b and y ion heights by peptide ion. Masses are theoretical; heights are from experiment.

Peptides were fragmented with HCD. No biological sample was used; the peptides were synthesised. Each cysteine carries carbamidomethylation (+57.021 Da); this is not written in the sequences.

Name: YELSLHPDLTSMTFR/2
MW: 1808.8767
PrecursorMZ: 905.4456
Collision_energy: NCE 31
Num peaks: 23
175.12 5 y1
293.11 21 b2
322.19 1 y2
406.20 7 b3
493.23 8 b4
534.26 3 y9^2
602.79 10 y10^2
606.31 2 b5
641.31 3 y5
702.85 3 y12^2
742.36 3 y6
743.37 14 b6
759.39 5 y13^2
823.91 1 y14^2
855.44 19 y7
955.45 1 b8
970.47 6 y8
1067.52 100 y9
1068.54 45 b9
1204.58 21 y10
1317.66 4 y11
1404.69 5 y12
1517.78 1 y13

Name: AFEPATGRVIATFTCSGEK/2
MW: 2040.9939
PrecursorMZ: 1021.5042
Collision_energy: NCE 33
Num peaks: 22
147.11 16 y1
219.11 29 b2
276.16 7 y2
333.18 19 y3
348.16 4 b3
420.21 26 y4
580.24 22 y5
681.29 19 y6
828.36 10 y7
830.42 8 b8
847.93 100 y16^2
912.45 15 y17^2
929.40 13 y8
985.99 8 y18^2
1000.44 17 y9
1042.57 14 b10
1113.61 13 b11
1212.59 2 y11
1214.65 8 b12
1361.72 9 b13
1462.77 7 b14
1694.85 6 y16

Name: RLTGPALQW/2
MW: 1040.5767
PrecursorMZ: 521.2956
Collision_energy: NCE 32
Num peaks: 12
205.10 34 y1
263.16 4 b5^2
270.19 2 b2
298.68 4 b6^2
333.16 7 y2
355.22 3 b7^2
371.24 2 b3
428.26 14 b4
525.31 3 b5
596.35 100 b6
709.44 63 b7
837.49 70 b8

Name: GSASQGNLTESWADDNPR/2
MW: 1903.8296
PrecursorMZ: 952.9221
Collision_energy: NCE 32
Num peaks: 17
145.06 3 b2
175.12 13 y1
216.10 17 b3
272.17 42 y2
303.13 12 b4
386.21 63 y3
501.24 45 y4
616.27 34 y5
687.31 52 y6
715.34 6 b8
873.38 40 y7
960.42 78 y8
1089.46 60 y9
1190.51 100 y10
1303.59 34 y11
1417.63 13 y12
1474.66 40 y13

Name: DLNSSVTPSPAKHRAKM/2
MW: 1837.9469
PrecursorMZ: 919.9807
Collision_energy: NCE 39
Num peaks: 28
229.12 35 b2
278.15 3 y2
343.16 33 b3
349.19 2 y3
430.19 16 b4
469.77 16 y8^2
505.29 13 y4
513.29 8 y9^2
517.23 4 b5
561.81 13 y10^2
612.34 10 y11^2
616.29 1 b6
642.35 25 y5
661.87 1 y12^2
705.39 3 y13^2
717.34 2 b7
748.90 2 y14^2
770.45 10 y6
805.93 4 y15^2
841.48 5 y7
845.46 4 b16^2
862.47 3 y16^2
938.54 31 y8
1025.57 11 y9
1122.62 100 y10
1223.67 31 y11
1322.74 9 y12
1409.77 4 y13

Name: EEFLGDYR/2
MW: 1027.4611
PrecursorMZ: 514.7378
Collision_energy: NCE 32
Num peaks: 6
175.12 10 y1
259.09 17 b2
338.18 100 y2
406.16 1 b3
453.21 3 y3
510.23 37 y4

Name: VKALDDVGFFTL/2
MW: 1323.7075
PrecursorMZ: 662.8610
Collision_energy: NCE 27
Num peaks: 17
132.10 18 y1
228.17 11 b2
233.15 100 y2
299.21 3 b3
380.22 13 y3
412.29 4 b4
473.26 3 b9^2
527.32 5 b5
546.79 2 b10^2
584.31 2 y5
597.31 12 b11^2
642.35 5 b6
741.41 10 b7
798.44 7 b8
945.50 25 b9
1092.57 28 b10
1193.62 6 b11

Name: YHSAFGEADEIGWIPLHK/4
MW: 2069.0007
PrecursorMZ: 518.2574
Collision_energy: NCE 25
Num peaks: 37
147.11 7 y1
247.66 12 y4^2
284.17 9 y2
301.13 14 b2
303.64 2 b5^2
304.20 2 y5^2
332.15 2 b6^2
388.16 6 b3
396.67 19 b7^2
397.26 2 y3
403.22 2 y10^3
425.75 24 y7^2
426.90 15 y11^3
432.19 8 b8^2
459.20 26 b4
482.29 32 y8^2
488.92 2 y13^3
489.70 2 b9^2
494.31 100 y4
546.81 23 y9^2
554.22 2 b10^2
604.33 70 y10^2
606.27 37 b5
607.39 31 y5
639.28 2 b12^2
639.85 93 y11^2
663.29 46 b6
704.37 14 y12^2
732.88 29 y13^2
792.33 54 b7
793.47 12 y6
850.49 67 y7
863.37 3 b8
963.58 10 y8
978.40 5 b9
1107.44 5 b10
1277.54 5 b12

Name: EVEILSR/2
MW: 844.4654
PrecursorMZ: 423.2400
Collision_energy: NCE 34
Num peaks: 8
175.12 33 y1
229.12 14 b2
262.15 62 y2
358.16 4 b3
375.24 100 y3
488.32 66 y4
617.36 91 y5
716.43 3 y6

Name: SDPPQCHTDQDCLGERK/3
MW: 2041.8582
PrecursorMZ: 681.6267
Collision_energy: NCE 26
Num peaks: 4
203.07 20 b2
503.24 10 y8^2
872.38 80 y14^2
920.91 100 y15^2

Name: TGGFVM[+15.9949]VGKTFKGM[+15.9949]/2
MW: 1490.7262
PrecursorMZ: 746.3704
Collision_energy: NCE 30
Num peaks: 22
159.08 16 b2
216.10 59 b3
223.07 3 y2
351.17 3 y3
363.17 100 b4
462.23 46 b5
515.76 19 y9^2
565.29 30 y10^2
599.29 30 y5
609.27 24 b6
635.34 19 b12^2
638.83 11 y11^2
663.85 27 b13^2
667.34 24 y12^2
695.85 30 y13^2
708.34 16 b7
727.38 14 y6
784.40 89 y7
883.47 51 y8
893.45 5 b9
1030.51 46 y9
1129.57 16 y10

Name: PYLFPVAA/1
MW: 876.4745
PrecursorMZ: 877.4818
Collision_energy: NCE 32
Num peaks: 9
260.16 4 y3
261.12 97 b2
357.21 48 y4
374.21 100 b3
504.28 17 y5
521.28 19 b4
618.33 11 b5
717.40 5 b6
788.43 3 b7

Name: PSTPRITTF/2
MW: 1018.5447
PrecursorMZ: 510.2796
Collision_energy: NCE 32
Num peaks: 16
166.09 34 y1
185.09 23 b2
267.13 9 y2
270.15 1 b5^2
286.14 3 b3
326.69 1 b6^2
377.22 4 b7^2
427.74 4 b8^2
539.29 2 b5
637.37 2 y5
652.38 8 b6
734.42 69 y6
753.43 10 b7
835.47 48 y7
854.47 6 b8
922.50 100 y8

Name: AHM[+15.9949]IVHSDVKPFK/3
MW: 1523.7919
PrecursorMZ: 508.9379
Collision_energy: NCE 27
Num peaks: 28
147.11 23 y1
209.10 82 b2
294.18 5 y2
309.70 3 y5^2
353.18 35 b6^2
356.14 9 b3
391.23 25 y3
396.69 8 b7^2
410.73 9 y7^2
454.21 12 b8^2
469.22 11 b4
479.26 32 y8^2
503.74 5 b9^2
519.33 5 y4
528.80 5 y9^2
567.79 5 b10^2
568.29 22 b5
585.34 17 y10^2
616.32 6 b11^2
618.40 12 y5
658.86 100 y11^2
689.85 12 b12^2
705.35 8 b6
727.38 8 y12^2
733.42 9 y6
820.46 35 y7
907.41 5 b8
957.52 8 y8